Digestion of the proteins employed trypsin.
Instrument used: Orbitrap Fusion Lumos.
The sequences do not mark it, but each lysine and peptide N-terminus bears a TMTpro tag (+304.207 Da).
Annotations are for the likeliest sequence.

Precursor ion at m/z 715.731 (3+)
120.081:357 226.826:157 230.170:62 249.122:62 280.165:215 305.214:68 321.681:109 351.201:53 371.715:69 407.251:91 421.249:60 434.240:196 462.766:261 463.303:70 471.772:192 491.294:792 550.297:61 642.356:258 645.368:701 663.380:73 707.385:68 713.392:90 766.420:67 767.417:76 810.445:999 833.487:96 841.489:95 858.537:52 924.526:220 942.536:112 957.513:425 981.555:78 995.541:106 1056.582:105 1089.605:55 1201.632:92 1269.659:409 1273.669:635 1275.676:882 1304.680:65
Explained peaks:
  642.356 y6
  321.681 y6^2+
  713.392 y7
  810.445 y8
  957.513 y9
  1056.582 y10
  491.294 b1
  645.368 b3
  841.489 b5
  942.536 b6
  1089.605 b7
  924.526 b6-H2O
  463.303 a1
  249.122 int TF
  351.201 int PGPV
  120.081 immonium F
  305.214 cleaved tag
Match: WPGPVTFVFPAPATTPR (high)
Modified residues: only the fixed ones; Calculated monoisotopic mass: 2144.1743 Da; Matched intensity: 53%; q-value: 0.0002; Precursor neutral mass: 2144.171 Da; Residues the ladder does not order: P2-G3, P4-V5, P12-R17